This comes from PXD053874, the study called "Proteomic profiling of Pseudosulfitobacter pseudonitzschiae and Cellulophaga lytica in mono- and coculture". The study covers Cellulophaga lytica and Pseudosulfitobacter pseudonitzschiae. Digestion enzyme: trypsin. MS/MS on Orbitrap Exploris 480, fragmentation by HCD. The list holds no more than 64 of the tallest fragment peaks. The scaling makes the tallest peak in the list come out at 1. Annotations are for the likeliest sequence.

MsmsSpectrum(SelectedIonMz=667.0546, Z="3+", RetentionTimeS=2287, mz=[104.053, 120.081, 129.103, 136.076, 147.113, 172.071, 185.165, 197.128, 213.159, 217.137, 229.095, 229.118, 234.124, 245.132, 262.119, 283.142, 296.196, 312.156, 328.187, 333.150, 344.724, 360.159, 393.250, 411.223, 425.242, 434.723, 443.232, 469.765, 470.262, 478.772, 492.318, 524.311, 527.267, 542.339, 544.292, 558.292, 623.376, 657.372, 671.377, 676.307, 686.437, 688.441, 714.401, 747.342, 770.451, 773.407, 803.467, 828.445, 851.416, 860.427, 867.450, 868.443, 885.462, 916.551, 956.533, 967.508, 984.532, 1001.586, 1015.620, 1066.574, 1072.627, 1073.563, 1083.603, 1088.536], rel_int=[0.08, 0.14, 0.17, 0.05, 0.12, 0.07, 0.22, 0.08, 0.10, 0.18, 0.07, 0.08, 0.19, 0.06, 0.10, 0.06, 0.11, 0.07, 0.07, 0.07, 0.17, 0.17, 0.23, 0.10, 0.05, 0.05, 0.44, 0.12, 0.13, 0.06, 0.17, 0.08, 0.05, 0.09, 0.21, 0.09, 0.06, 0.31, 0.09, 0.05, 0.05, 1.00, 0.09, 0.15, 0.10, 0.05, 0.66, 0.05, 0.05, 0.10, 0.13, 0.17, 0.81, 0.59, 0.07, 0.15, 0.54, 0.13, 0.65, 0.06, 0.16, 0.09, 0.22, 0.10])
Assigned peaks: 147.113: y1 +K, 393.250: y3 +FV, 197.128: y3(2+), 492.318: y4 +V, 296.196: y5(2+) +V, 688.441: y6 +P, 344.724: y6(2+), 803.467: y7 +D, 916.551: y8 +I, 1015.620: y9 +V, 544.292: b5, 657.372: b6 +I, 714.401: b7 +G, 828.445: b8 +N, 885.462: b9 +G, 443.232: b9(2+), 984.532: b10 +V, 1083.603: b11 +V, 129.103: y1-18, 527.267: b5-17, 867.450: b9-18, 868.443: b9-17, 434.723: b9-17(2+), 967.508: b10-17, 1066.574: b11-17, 956.533: a10, 172.071: internal GN, 185.165: internal VI-28, 213.159: internal VI, 229.095: internal GNG, 229.118: internal ID, 312.156: internal DPV, 328.187: internal VID, 411.223: internal DPVV, 425.242: internal VIDP, 104.053: imm. M, 120.081: imm. F
Suggested sequence: KAMNVIGNGVVIDPVVFVK (prob. 0.99)
Modifications: none | Chemical formula: C92H155N23O24S | Calculated mass: 1998.1336 Da | Intensity explained: 76% | Cleavages seen: 13 of 18 | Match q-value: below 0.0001 | From protein: Adenylosuccinate synthetase (purA, F0RH76) | Location: 63-81 | Taxon: Cellulophaga lytica | Precursor neutral mass: 1998.142 Da